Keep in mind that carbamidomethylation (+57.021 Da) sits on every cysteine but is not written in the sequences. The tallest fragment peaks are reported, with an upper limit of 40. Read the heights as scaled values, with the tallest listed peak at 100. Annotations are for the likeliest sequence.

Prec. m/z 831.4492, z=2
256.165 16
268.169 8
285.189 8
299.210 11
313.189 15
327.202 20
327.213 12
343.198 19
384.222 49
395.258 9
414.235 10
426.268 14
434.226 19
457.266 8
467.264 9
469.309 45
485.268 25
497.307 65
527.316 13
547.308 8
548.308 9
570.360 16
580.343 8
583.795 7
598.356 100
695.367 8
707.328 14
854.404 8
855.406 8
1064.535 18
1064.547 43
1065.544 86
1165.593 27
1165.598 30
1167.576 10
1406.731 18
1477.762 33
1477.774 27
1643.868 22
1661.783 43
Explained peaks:
y4: 434.226
y5: 547.308
y7: 854.404
y9: 1064.547
y10: 1165.593
y13: 1406.731
y14: 1477.774
b3: 256.165
b4: 327.202
b5: 384.222
b6: 497.307
b7: 598.356
b7-H2O: 580.343
a4: 299.210
a7: 570.360
int. IAAG: 313.189
int. AGIT: 343.198
y7+i: 855.406
Proposed peptide: AIAAGITPIFCIGETK
Certainty: secure, 99%
Theoretical neutral mass: 1660.8858 Da | Precursor error: -1.2 ppm | Protein: Triosephosphate isomerase (tpiA, B2UP29) | Residues: 119-134 | Protein's organism: Akkermansia muciniphila

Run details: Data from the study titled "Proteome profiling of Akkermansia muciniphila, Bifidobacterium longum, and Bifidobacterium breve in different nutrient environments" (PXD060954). Organism: Akkermansia muciniphila ATCC BAA-835. Sample details: strain: ATCC BAA-835; treatment: monoculture; medium: BHI base medium; material: cell pellet; time: 24 h. Proteolytic enzyme: trypsin. Spectra were acquired on timsTOF Pro.